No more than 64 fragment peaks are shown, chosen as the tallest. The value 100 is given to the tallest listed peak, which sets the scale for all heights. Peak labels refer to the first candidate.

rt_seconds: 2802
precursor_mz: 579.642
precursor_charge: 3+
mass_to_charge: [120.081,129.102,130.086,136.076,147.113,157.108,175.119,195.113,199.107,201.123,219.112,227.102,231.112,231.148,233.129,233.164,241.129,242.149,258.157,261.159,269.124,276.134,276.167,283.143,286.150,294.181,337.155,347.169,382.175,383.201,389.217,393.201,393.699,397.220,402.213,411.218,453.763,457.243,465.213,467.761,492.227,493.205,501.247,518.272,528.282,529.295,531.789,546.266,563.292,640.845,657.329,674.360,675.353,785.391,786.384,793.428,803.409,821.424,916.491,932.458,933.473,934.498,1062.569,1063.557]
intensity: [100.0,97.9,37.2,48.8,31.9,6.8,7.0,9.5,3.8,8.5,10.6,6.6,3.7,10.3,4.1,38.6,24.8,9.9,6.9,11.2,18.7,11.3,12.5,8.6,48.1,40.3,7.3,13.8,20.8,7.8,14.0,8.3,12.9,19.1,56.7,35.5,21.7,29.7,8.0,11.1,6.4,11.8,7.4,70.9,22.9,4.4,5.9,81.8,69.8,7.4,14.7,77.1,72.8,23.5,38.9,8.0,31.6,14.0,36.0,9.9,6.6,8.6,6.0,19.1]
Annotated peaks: {"y1": 147.113, "y2": 294.181, "y3": 457.243, "y4": 528.282, "y5": 675.353, "y6": 803.409, "y6^2+": 402.213, "y7": 916.491, "y8": 1063.557, "b2": 286.150, "b3": 383.201, "b4": 546.266, "b5": 674.360, "b6": 821.424, "b6^2+": 411.218, "b7^2+": 467.761, "b8": 1062.569, "b8^2+": 531.789, "b10^2+": 640.845, "y1-H2O": 129.102, "y1-NH3": 130.086, "y6-NH3": 786.384, "y6-NH3^2+": 393.699, "b2-NH3": 269.124, "b5-NH3": 657.329, "a2": 258.157, "a4": 518.272, "int(EP-CO)": 199.107, "int(FA)": 219.112, "int(EP)": 227.102, "int(FL-CO)": 233.164, "int(LQ)": 242.149, "int(FL)": 261.159, "int(QF)": 276.134, "int(QFA)": 347.169, "int(FAY)": 382.175, "int(PYK)": 389.217, "imm(F)": 120.081, "imm(Y)": 136.076}
Suggested sequence: REPYKFLQFAYFK
Confidence in the match: 0.99
Mods: none
Chemical formula: C87H121N19O19
Monoisotopic mass: 1735.9086 Da
Explained intensity: 79%
Bond coverage: 11 of 12
Source protein: Cartilage-associated protein (CRTAP, O75718)
Position in protein: 145-157
Protein's organism: Homo sapiens
Measured neutral mass: 1735.904 Da

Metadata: Sample source (organism): Homo sapiens. The digesting enzyme was trypsin. Spectra were acquired by HCD fragmentation.